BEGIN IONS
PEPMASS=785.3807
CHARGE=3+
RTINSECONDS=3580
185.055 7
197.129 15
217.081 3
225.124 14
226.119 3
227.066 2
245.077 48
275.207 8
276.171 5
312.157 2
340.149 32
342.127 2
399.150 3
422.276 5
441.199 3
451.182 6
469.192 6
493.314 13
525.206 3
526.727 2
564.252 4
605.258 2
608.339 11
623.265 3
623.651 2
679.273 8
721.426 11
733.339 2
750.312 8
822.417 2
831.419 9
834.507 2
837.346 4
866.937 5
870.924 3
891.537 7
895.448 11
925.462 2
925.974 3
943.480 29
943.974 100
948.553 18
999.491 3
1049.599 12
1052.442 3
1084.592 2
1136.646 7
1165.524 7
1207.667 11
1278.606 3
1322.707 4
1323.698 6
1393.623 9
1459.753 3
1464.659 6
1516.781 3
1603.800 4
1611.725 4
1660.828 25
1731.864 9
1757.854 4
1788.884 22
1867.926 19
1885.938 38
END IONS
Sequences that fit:
1) [Glu->pyro-Glu]-EIDEPGAGSGHDASTGGLLDAFKK | 0.75
Identified fragments:
- 197.129: a2
- 217.081: internal DE-CO
- 225.124: b2
- 226.119: internal PGA
- 227.066: internal DE-H2O
- 245.077: internal DE
- 275.207: y2
- 276.171: internal FK
- 312.157: a3
- 340.149: b3
- 342.127: internal DEP
- 399.150: internal DEPG
- 422.276: y3
- 441.199: a4
- 451.182: b4-H2O
- 469.192: b4
- 493.314: y4
- 605.258: b6-H2O
- 608.339: y5
- 623.265: b6
- 721.426: y6
- 834.507: y7
- 891.537: y8
- 943.480: y20++
- 948.553: y9
- 999.491: y21-NH3++
- 1049.599: y10
- 1207.667: y12
- 1322.707: y13
- 1459.753: y14
- 1516.781: y15
- 1603.800: y16
- 1660.828: y17
- 1731.864: y18
- 1788.884: y19
- 1867.926: y20-H2O
- 1885.938: y20

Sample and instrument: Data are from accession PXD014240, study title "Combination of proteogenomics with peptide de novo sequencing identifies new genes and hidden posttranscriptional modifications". Species: Sordaria macrospora. The sample: strain: R19027 (wild type); genotype: wild type; genome: PRJNA391581; material: mycelium; time: 7 days; medium: BMM liquid medium; method: trypsin digestion, pH 8. The proteins had been digested by trypsin.